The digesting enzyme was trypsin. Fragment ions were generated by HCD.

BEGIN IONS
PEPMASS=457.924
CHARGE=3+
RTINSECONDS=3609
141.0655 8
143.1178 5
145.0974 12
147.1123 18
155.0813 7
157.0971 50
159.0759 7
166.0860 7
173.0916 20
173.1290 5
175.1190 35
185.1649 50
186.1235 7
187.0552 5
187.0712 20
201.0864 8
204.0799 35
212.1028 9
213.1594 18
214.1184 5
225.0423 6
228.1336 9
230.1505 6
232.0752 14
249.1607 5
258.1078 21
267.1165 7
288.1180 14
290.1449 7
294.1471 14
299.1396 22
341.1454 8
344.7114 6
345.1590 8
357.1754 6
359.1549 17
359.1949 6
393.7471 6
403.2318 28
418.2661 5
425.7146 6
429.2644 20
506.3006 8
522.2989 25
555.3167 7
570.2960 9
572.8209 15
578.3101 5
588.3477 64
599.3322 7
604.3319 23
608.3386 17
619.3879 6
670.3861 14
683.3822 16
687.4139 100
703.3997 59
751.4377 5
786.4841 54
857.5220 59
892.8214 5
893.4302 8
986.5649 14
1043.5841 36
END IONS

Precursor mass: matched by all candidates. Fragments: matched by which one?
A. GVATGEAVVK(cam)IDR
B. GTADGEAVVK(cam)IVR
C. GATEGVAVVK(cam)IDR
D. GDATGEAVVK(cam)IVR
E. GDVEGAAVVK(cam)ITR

Answer A: GVATGEAVVK(cam)IDR.

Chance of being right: 90%
What each peak is: 175.1190 -> y1, 290.1449 -> y2, 403.2318 -> y3, 588.3477 -> y4, 687.4139 -> y5, 786.4841 -> y6, 393.7471 -> y6^2, 857.5220 -> y7, 429.2644 -> y7^2, 986.5649 -> y8, 1043.5841 -> y9, 522.2989 -> y9^2, 572.8209 -> y10^2, 608.3386 -> y11^2, 157.0971 -> b2, 228.1336 -> b3, 599.3322 -> b12^2, 670.3861 -> y5-NH3, 141.0655 -> int. TG-H2O, 145.0974 -> int. AT-CO, 155.0813 -> int. AT-H2O, 159.0759 -> int. TG, 173.0916 -> int. AT, 187.0712 -> int. GE, 201.0864 -> int. EA, 258.1078 -> int. GEA, 288.1180 -> int. TGE, 357.1754 -> int. GEAV, 359.1549 -> int. ATGE